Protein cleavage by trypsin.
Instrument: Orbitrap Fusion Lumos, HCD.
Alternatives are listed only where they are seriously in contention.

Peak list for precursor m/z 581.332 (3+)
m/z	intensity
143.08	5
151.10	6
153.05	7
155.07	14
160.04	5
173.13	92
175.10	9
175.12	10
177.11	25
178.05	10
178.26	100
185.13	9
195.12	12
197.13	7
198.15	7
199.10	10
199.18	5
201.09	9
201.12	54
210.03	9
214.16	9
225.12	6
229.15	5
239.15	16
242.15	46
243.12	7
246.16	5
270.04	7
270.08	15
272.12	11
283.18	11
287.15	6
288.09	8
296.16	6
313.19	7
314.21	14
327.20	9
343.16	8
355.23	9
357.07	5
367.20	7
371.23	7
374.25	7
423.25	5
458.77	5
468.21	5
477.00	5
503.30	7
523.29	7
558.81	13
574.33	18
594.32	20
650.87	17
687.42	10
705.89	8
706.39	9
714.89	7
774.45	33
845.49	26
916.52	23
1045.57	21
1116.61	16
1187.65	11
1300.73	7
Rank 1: SLLQLAAEAASLAEKAR 0.99
Chemical formula: C75H132N22O25 | Explained intensity: 62% | Cleavages seen: 15 of 16 | Precursor neutral mass: 1740.974 Da
Ions assigned: 175.12 (y1 +R), 246.16 (y2 +A), 374.25 (y3 +K), 503.30 (y4 +E), 574.33 (y5 +A), 687.42 (y6 +L), 774.45 (y7 +S), 845.49 (y8 +A), 423.25 (y8(2+)), 916.52 (y9 +A), 458.77 (y9(2+)), 1045.57 (y10 +E), 523.29 (y10(2+)), 1116.61 (y11 +A), 558.81 (y11(2+)), 1187.65 (y12 +A), 594.32 (y12(2+)), 1300.73 (y13 +L), 650.87 (y13(2+)), 714.89 (y14(2+) +Q), 201.12 (b2 +SL), 314.21 (b3 +L), 705.89 (y14-H2O(2+)), 706.39 (y14-NH3(2+)), 173.13 (a2), 143.08 (internal AA), 185.13 (internal LA), 201.09 (internal AE), 214.16 (internal LQ-CO), 242.15 (internal LQ), 272.12 (internal AAE), 313.19 (internal QLA), 343.16 (internal AAEA), 355.23 (internal LLQ)